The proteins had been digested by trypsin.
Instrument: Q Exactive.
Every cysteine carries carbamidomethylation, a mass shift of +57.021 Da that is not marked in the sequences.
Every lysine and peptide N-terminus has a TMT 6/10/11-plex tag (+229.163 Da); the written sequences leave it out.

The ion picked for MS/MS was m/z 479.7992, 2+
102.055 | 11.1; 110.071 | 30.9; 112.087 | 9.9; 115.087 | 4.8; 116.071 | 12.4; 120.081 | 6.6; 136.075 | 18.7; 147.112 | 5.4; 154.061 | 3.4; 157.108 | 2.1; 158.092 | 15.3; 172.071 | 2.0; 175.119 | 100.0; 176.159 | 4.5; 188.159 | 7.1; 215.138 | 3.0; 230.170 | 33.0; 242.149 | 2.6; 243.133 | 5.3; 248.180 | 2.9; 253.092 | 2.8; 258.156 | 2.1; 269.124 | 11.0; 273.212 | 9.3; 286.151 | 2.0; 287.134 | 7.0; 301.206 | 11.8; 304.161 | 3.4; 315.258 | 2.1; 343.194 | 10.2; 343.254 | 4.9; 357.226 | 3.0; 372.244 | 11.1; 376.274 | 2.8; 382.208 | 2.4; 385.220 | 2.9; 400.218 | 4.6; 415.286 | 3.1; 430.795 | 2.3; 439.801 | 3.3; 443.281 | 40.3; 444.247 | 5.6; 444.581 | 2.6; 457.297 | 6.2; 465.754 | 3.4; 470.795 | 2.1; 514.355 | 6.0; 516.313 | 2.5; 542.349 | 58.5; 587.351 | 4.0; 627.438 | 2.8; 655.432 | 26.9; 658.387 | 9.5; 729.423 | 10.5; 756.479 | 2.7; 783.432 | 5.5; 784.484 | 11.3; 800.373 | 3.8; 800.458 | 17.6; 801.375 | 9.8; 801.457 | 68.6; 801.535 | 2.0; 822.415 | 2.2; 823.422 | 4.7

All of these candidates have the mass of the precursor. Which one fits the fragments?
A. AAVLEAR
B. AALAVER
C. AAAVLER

AAAVLER, labeled C. The b and y ions that match come to 6 for A, 8 for B and 10 for C.

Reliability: very strong
Interpreted peaks: 102.055 (immonium E); 112.087 (immonium R-NH3); 157.108 (y1-H2O); 158.092 (y1-NH3); 175.119 (y1); 215.138 (int LE-CO); 230.170 (whole tag); 242.149 (int AAV); 243.133 (int LE); 273.212 (a1); 286.151 (y2-H2O); 287.134 (y2-NH3); 301.206 (b1); 304.161 (y2); 372.244 (b2); 400.218 (y3-NH3); 415.286 (a3); 443.281 (b3); 470.795 (prec-H2O 2+); 514.355 (a4); 516.313 (y4); 542.349 (b4); 587.351 (y5); 627.438 (a5); 655.432 (b5); 658.387 (y6)